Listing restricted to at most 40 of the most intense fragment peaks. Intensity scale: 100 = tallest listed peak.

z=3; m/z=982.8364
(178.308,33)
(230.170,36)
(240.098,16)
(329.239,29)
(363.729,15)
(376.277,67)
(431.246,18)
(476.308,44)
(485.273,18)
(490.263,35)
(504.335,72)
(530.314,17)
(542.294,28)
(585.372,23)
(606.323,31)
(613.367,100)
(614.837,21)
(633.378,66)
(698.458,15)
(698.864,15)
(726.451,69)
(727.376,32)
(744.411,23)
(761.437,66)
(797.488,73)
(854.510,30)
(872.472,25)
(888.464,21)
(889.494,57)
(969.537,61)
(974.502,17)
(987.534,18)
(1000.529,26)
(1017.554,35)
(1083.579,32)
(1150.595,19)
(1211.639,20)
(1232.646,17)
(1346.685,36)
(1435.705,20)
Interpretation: (+229.16)-VFHLAGN(+0.98)NQQGGFGGSQQQQEQK(+229.16)
ID confidence: 98%
Modified residues: a TMT 6/10/11-plex tag on the N-terminus, deamidation on N7 and a TMT 6/10/11-plex tag on K23
Elemental formula: C121[13C]8H198N36[15N]2O41
Monoisotopic mass: 2945.4786 Da
Share of listed intensity explained: 83%
Backbone bonds with an ion: 19 of 22
Precursor neutral mass: 2945.487 Da
Order taken from the database: Q10-G11, S16-Q17
Peak identities: 230.170 -> cleaved tag | 329.239 -> b1 | 363.729 -> b4^2+ | 376.277 -> y1 | 476.308 -> b2 | 485.273 -> b7^2+ | 504.335 -> y2 | 542.294 -> b8^2+ | 585.372 -> a3 | 606.323 -> b9^2+ | 613.367 -> b3 | 633.378 -> y3 | 698.458 -> a4 | 698.864 -> b11^2+ | 726.451 -> b4 | 727.376 -> b12^2+ | 744.411 -> y4-NH3 | 761.437 -> y4 | 797.488 -> b5 | 854.510 -> b6 | 872.472 -> y5-NH3 | 889.494 -> y5 | 969.537 -> b7 | 1000.529 -> y6-NH3 | 1017.554 -> y6 | 1083.579 -> b8 | 1211.639 -> b9 | 1232.646 -> y8 | 1346.685 -> y10

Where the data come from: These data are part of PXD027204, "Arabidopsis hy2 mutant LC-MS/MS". The sample was prepared from Arabidopsis thaliana. Sample conditions: strain: Col-4; material: seedlings; genotype: wild type; medium: half-strength Murashige and Skoog, 1% sucrose, agar; fraction: 5. Digestion protease: trypsin. Mass spectrometer Orbitrap Fusion Lumos, fragmentation HCD.